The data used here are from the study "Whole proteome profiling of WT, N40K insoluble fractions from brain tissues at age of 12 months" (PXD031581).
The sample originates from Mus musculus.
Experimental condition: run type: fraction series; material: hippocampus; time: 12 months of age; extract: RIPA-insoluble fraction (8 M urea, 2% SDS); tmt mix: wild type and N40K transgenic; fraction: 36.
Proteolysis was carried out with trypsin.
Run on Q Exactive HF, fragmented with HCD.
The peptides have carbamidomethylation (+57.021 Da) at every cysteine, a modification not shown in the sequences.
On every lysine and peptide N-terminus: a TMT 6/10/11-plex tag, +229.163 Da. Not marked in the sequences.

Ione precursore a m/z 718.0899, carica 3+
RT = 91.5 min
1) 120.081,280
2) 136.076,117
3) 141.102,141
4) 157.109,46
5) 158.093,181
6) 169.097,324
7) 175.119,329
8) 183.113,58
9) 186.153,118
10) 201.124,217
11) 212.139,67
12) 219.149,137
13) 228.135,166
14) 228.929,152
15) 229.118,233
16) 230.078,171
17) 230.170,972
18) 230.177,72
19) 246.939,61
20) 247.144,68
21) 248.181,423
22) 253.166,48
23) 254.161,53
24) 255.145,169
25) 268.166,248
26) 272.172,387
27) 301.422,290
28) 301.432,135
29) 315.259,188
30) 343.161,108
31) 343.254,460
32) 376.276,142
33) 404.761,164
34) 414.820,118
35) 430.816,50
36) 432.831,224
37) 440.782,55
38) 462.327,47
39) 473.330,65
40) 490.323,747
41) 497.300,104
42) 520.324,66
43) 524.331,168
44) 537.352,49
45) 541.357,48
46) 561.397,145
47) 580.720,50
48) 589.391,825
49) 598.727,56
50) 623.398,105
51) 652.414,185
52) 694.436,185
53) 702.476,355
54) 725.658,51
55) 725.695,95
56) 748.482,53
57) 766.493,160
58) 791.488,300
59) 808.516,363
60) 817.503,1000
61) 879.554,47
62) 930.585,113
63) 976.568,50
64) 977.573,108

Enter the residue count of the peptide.
The peptide has 17 residues.

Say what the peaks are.
  175.119 y1
  272.172 y2
  541.357 y4
  808.516 y7
  404.761 y7²⁺
  879.554 y8
  497.300 y9²⁺
  343.254 b1
  490.323 b2
  589.391 b3
  702.476 b4
  817.503 b5
  930.585 b6
  157.109 y1-H2O
  158.093 y1-NH3
  254.161 y2-H2O
  255.145 y2-NH3
  524.331 y4-NH3
  623.398 y5-NH3
  694.436 y6-NH3
  791.488 y7-NH3
  976.568 y9-NH3
  315.259 a1
  462.327 a2
  561.397 a3
  141.102 int. AP-CO
  169.097 int. AP
  201.124 int. LD-CO
  219.149 int. FV-CO
  228.135 int. LN
  229.118 int. LD
  230.078 int. ND
  247.144 int. FV
  268.166 int. PAV
  343.161 int. DLN
  537.352 int. PAVLR
  120.081 immonium F
  230.170 tag ion

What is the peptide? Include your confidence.
LFVLDLNDNAPAVLRPR
Conf.: very high
Next best: none close